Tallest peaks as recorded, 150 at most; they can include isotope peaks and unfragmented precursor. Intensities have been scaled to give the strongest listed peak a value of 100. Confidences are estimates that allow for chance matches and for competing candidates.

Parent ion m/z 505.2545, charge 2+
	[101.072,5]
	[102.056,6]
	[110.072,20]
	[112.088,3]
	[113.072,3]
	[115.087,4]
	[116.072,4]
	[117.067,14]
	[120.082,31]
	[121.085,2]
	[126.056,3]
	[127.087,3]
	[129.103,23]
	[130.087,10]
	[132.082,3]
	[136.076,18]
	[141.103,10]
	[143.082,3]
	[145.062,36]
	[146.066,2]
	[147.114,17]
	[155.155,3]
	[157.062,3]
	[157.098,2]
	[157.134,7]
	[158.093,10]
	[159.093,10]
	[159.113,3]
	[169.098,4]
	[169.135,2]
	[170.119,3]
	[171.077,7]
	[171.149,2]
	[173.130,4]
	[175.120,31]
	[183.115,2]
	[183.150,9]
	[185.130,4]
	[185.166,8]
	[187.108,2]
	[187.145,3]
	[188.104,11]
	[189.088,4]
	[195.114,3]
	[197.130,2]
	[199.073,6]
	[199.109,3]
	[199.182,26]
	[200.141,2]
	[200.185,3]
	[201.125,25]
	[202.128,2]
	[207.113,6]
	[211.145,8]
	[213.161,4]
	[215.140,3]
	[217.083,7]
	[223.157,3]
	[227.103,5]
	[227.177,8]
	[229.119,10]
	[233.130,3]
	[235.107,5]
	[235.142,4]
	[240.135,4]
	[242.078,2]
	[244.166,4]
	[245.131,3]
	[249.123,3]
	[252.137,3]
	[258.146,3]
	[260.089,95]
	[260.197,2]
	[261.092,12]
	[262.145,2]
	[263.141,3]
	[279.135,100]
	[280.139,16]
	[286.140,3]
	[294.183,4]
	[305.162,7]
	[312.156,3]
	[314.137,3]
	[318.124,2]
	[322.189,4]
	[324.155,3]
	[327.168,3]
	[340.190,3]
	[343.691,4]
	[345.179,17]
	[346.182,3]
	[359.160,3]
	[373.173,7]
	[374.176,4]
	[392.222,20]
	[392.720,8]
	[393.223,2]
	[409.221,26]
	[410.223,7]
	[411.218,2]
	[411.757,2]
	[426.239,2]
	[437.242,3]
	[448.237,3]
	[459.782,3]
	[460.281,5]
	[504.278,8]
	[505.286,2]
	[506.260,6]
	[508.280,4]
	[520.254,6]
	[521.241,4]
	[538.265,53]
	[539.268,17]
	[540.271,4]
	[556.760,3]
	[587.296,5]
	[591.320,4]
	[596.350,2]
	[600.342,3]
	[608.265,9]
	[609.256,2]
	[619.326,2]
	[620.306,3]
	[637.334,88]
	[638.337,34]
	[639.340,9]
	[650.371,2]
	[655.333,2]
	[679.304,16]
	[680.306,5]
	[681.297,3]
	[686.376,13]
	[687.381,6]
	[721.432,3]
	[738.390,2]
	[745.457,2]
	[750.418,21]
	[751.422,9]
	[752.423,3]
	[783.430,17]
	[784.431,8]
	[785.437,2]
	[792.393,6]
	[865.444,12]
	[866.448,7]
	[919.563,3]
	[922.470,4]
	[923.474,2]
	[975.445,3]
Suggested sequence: SGDIVESFR
ID confidence: 99%
Monoisotopic mass: 1008.4876 Da; Precursor error: +6.8 ppm; Cleavages seen: 8 of 8; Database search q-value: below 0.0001; Protein match: Large ribosomal subunit protein uL2m (CAALFM_C300450CA, Q5A7P6); Protein positions: 173-181; Order not shown by the fragments: none
Labelled peaks:
102.06  imm. E
112.09  imm. R-NH3
117.07  a_2
120.08  imm. F
121.09  imm. F 13C
145.06  b_2
146.07  b_2 13C
158.09  y_1-NH3
175.12  y_1
185.17  int IV-CO
189.09  int ES-CO
199.07  int ES-H2O
201.13  int DI-CO
202.13  int DI-CO 13C
207.11  int SF-CO
213.16  int IV
217.08  int ES
229.12  int DI
235.11  int SF
242.08  b_3-H2O
260.09  b_3
261.09  b_3 13C
286.14  int GDI
305.16  y_2-NH3
322.19  y_2
345.18  a_4
346.18  a_4 13C
373.17  b_4
409.22  y_3
410.22  y_3 13C
520.25  y_4-H2O
521.24  y_4-NH3
538.27  y_4
539.27  y_4 13C
540.27  y_4 13C2
619.33  y_5-H2O
620.31  y_5-NH3
637.33  y_5
638.34  y_5 13C
639.34  y_5 13C2
750.42  y_6
751.42  y_6 13C
752.42  y_6 13C2
865.44  y_7
866.45  y_7 13C
922.47  y_8
923.47  y_8 13C

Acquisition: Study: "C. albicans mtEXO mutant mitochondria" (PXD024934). The sample is from Candida albicans. Recorded for this sample: material: isolated mitochondria; extract: FASP trypsin digest. Proteins were digested with trypsin. The instrument in this experiment was LTQ Orbitrap Elite; ions were fragmented by HCD.